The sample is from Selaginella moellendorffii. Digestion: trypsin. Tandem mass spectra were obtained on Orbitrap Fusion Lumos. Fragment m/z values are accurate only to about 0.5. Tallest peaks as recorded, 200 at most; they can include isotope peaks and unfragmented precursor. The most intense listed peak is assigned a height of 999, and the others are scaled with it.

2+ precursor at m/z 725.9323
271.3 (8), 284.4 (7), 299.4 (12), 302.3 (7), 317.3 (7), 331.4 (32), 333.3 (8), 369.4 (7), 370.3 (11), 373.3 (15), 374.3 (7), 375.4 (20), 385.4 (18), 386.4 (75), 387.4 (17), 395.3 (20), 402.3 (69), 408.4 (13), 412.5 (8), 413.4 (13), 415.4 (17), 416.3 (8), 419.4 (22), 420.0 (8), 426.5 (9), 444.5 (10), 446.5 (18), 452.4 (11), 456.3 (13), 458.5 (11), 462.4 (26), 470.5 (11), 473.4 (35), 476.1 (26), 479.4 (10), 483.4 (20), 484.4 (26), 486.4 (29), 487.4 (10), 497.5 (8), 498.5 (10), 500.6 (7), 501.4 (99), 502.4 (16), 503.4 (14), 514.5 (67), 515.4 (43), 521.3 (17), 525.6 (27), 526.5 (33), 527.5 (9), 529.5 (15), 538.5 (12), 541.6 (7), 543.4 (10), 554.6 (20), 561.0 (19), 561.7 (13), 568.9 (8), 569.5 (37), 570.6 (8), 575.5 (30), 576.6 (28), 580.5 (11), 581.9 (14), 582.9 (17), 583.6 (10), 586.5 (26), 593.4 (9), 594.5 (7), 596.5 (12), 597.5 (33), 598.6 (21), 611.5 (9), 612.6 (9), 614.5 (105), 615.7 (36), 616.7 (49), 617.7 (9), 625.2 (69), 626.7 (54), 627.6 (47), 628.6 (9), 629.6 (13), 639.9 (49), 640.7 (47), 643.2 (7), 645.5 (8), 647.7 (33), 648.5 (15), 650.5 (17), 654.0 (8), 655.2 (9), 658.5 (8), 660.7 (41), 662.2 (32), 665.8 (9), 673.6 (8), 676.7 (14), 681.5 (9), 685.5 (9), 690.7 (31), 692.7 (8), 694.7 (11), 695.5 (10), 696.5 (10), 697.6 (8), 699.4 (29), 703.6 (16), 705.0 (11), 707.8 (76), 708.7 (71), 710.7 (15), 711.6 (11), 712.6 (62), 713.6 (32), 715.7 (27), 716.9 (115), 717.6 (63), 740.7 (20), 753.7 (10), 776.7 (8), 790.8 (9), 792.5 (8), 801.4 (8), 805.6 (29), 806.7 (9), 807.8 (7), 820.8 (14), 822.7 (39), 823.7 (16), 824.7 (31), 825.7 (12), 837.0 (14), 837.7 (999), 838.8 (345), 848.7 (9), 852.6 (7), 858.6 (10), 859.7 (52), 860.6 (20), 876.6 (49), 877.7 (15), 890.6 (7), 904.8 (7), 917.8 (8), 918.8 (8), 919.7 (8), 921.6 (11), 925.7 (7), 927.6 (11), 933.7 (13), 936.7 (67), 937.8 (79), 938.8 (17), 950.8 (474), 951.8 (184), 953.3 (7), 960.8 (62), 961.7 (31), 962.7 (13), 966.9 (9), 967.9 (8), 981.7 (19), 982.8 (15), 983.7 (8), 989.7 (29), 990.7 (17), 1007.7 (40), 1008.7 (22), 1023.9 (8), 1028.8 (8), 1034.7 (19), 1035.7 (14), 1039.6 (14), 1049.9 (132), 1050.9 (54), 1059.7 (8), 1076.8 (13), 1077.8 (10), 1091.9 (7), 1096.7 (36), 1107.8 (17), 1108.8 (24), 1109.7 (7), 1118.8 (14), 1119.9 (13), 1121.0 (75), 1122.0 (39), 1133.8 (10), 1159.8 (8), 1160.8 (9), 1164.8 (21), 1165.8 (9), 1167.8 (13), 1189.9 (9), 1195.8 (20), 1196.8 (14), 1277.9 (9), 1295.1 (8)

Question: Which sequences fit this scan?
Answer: MAQAVLPIIKPGGR
How sure: 0.99

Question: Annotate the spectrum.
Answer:
331.4 b3
386.4 y4
387.4 y4 isotope
402.3 b4
473.4 a5
483.4 b5-H2O
484.4 b5-NH3
501.4 b5
502.4 b5 isotope
514.5 y5
586.5 a6
597.5 b6-NH3
614.5 b6
615.7 b6 isotope
627.6 y6
628.6 y6 isotope
716.9 parent-H2O++
740.7 y7
824.7 b8
825.7 b8 isotope
837.7 y8
838.8 y8 isotope
937.8 b9
938.8 b9 isotope
950.8 y9
951.8 y9 isotope
1049.9 y10
1050.9 y10 isotope
1121.0 y11
1122.0 y11 isotope

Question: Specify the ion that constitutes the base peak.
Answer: Identity of m/z 837.7: y8 - the last 8 residues (PIIKPGGR), charge 1+.

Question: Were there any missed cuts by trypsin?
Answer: No missed sites.

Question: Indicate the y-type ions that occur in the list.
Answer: y4, y5, y6, y7, y8, y9, y10 and y11.